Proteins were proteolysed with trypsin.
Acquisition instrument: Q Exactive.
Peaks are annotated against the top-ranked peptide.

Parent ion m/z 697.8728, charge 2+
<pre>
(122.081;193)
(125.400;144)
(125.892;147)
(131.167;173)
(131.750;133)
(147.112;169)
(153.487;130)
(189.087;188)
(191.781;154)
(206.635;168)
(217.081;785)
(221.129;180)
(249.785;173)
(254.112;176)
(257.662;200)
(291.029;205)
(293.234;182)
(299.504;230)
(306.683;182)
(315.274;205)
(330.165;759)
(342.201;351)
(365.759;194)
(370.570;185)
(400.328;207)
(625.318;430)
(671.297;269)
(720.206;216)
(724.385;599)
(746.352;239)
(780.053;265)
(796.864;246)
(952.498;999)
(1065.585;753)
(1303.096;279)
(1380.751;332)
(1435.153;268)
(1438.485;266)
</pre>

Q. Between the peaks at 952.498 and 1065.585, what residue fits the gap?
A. Here the gap is 113.087, a match for leucine or isoleucine (L/I) with its residue mass of 113.084.

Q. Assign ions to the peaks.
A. y1 = 147.112, y5 = 625.318, y6 = 724.385, y8 = 952.498, y9 = 1065.585, b2 = 217.081, b3 = 330.165, a2 = 189.087, internal-DIL = 342.201

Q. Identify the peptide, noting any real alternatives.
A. TDILDLVSEYVK (99%)